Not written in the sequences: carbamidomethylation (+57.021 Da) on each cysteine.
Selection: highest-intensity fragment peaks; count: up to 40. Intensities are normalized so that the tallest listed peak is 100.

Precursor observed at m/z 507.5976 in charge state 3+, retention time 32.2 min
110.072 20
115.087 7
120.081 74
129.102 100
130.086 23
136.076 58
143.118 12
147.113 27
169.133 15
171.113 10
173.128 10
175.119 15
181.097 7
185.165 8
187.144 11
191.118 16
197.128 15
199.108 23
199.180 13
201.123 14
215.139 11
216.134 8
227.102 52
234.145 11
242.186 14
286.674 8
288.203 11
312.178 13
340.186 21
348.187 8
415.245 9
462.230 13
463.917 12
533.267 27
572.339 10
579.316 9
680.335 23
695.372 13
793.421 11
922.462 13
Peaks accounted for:
- 147.113: y1+ +K
- 234.145: y2+ +S
- 348.187: y3+ +N
- 462.230: y4+ +N
- 533.267: y5+ +A
- 680.335: y6+ +F
- 793.421: y7+ +L
- 922.462: y8+ +E
- 695.372: y12++
- 463.917: y12+++
- 129.102: y1-H2O+
- 130.086: y1-NH3+
- 216.134: y2-H2O+
- 340.186: int PEL
- 120.081: imm. F
Leading candidate: MPELKELFANNSK (confidence 99%)
Formula: C67H109N17O21S; Theoretical neutral mass: 1519.7705 Da; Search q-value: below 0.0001; Protein: Carbonic anhydrase (can, B6ELE8); Location: 1-13; Taxon: Aliivibrio salmonicida; Observed mass: 1519.771 Da

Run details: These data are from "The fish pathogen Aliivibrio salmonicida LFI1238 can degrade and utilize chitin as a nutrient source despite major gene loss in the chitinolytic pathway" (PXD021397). The sample originates from Aliivibrio salmonicida LFI1238. The sample: strain: LFI1238; medium: minimal medium with 1% beta-chitin as sole carbon source; time: mid-exponential phase. The protein sample was treated with trypsin for digestion. Fragment spectra were generated by HCD and measured on Q Exactive.